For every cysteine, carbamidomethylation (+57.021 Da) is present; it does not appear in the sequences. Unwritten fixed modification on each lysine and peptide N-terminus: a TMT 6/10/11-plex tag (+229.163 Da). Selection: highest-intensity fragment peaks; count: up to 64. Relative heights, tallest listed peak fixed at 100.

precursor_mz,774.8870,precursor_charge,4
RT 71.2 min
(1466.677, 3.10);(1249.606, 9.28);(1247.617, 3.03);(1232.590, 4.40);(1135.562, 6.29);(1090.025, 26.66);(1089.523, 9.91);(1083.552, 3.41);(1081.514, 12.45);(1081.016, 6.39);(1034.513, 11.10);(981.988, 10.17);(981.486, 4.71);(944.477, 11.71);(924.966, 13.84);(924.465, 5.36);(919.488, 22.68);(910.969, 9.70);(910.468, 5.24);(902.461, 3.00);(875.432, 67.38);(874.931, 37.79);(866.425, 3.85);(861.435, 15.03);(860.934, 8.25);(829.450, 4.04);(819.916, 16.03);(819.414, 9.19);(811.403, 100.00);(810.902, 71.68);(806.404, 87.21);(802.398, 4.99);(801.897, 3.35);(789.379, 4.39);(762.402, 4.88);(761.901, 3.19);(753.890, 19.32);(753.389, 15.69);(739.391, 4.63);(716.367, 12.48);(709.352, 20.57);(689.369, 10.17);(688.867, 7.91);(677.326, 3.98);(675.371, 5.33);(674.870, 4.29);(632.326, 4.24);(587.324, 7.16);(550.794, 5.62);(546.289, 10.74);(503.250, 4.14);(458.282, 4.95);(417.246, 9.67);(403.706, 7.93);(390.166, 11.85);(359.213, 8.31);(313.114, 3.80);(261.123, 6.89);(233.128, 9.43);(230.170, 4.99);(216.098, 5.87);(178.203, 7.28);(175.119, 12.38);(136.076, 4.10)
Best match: EVEEIDRYLEDQVNTDLPYEIER
Confidence: almost certain, 99%
Mods: only the fixed ones
Theoretical neutral mass: 3095.5138 Da
Cleavages seen: 21 of 22
Taxon: Mus musculus
Fragment matches:
811.403	b11 2+ isotope
806.404	y6
810.902	b11 2+
875.432	b12 2+ isotope
874.931	b12 2+
919.488	y7
709.352	y5
753.890	b10 2+ isotope
753.389	b10 2+
716.367	b4
1081.514	b16-NH3 2+ isotope
175.119	y1
390.166	internal PYE
944.477	b6
1034.513	y8
546.289	y4
981.988	b14 2+ isotope
689.369	b9 2+ isotope
1089.523	b16 2+
417.246	y3
233.128	internal PY-CO
1249.606	y10
359.213	b1
403.706	y6 2+
688.867	b9 2+
587.324	b3
261.123	internal PY
1081.016	b16-NH3 2+
1135.562	y9
216.098	internal NT
550.794	b7 2+
924.465	b13 2+
802.398	b11-H2O 2+ isotope
230.170	tag ion
458.282	b2
981.486	b14 2+
1232.590	y10-NH3
789.379	y6-NH3
632.326	b8 2+
503.250	internal LPYE
136.076	imm Y
829.450	b5
866.425	b12-NH3 2+
1083.552	b7-NH3
801.897	b11-H2O 2+
902.461	y7-NH3

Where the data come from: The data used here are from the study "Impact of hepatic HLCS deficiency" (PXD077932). The biological source of the sample is Mus musculus. Cleavage enzyme: trypsin. Instrument: Orbitrap Fusion Lumos; fragmentation: HCD.